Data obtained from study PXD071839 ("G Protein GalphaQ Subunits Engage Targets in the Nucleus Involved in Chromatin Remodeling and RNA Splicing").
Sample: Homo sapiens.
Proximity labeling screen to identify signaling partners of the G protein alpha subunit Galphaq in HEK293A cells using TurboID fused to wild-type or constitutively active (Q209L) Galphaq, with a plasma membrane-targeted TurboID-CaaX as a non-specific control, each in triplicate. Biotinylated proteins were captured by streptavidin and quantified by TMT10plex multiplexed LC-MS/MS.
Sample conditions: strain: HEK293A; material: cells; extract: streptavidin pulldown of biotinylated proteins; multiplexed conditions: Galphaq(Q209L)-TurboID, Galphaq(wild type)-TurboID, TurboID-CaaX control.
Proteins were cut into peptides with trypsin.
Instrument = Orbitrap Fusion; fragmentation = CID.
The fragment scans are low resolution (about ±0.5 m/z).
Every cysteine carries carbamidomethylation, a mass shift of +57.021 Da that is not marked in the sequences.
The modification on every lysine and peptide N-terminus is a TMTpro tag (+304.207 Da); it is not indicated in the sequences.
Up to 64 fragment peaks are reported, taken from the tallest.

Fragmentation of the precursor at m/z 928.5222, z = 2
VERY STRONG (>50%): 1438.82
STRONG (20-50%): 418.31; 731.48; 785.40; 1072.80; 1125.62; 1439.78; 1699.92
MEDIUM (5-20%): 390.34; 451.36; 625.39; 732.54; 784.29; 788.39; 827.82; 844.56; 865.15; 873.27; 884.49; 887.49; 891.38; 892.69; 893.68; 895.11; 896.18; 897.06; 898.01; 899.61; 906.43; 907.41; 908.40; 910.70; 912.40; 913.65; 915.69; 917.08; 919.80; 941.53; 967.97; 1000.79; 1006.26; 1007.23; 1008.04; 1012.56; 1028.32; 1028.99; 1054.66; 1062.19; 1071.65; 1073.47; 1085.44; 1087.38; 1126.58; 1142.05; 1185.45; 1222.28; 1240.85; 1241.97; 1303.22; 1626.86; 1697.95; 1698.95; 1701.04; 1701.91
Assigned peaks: 390.34 -> a1, 418.31 -> b1, 451.36 -> y1, 625.39 -> y3, 731.48 -> b4, 732.54 -> b4 isotope, 785.40 -> y4, 844.56 -> b5, 884.49 -> y5, 887.49 -> a6, 915.69 -> b6, 919.80 -> parent-H2O 2+, 941.53 -> y6, 1012.56 -> y7, 1054.66 -> b8-NH3, 1071.65 -> b8, 1125.62 -> y8, 1126.58 -> y8 isotope, 1438.82 -> y11, 1439.78 -> y11 isotope
Candidate: LPTDLAGVCSSK
ID confidence: 99%
Other contenders: none close
PTMs: only the fixed ones
Elemental formula: C68[13C]14H140N16[15N]4O25S
Explained intensity: 52%
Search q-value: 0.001
Source protein: Centriolar coiled-coil protein of 110 kDa (CCP110, O43303)
Position in protein: 428-439
Taxon: Homo sapiens